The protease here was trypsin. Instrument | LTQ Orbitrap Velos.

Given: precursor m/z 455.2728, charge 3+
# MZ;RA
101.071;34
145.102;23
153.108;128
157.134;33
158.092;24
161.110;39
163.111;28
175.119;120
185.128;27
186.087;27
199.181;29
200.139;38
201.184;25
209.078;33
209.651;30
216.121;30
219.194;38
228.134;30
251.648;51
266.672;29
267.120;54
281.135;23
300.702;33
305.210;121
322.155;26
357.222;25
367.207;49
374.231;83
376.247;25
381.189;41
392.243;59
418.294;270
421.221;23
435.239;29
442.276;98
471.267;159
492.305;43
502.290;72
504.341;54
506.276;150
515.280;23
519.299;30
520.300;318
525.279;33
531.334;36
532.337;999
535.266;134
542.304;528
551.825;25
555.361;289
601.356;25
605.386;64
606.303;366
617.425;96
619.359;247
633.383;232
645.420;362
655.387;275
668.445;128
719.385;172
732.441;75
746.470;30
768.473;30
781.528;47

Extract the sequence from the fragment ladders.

For precursor m/z 455.2728 and charge 3+: neutral mass 1362.797 Da.

y series, C-terminal end first, starting from the mass of water plus a proton (19.018):
y1 175.119: +156.101 = R
y2 322.155: +147.036 = M(+15.99)
y3 421.221: +99.066 = V
y4 535.266: +114.045 = N
y5 606.303: +71.037 = A
y6 719.385: +113.082 = L/I
From: last y ion; to: whole peptide (MH+); difference: 644.42 = an unread stretch

From the N-terminus, the b series, with one proton (1.007) as its origin:
b1 418.294: +417.287 = L/I with the terminal +304.21
b2 532.337: +114.043 = N
b3 645.420: +113.083 = L/I

Matched to [iTRAQ8plex]-LNILANVM[Oxidation]R, 1362.796 Da calc. Telling L from I takes more than these masses.

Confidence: 99%
Annotation: {"175.12": "y1 +R", "322.16": "y2 +M[Oxidation]", "421.22": "y3 +V", "535.27": "y4 +N", "606.30": "y5 +A", "719.39": "y6 +L", "418.29": "b1 +[iTRAQ8plex]-L", "532.34": "b2 +N", "645.42": "b3 +I", "158.09": "y1-NH3", "357.22": "y3-CH4SO", "471.27": "y4-CH4SO", "542.30": "y5-CH4SO", "655.39": "y6-CH4SO", "768.47": "y7-CH4SO", "504.34": "a2", "617.43": "a3", "305.21": "tag ion"}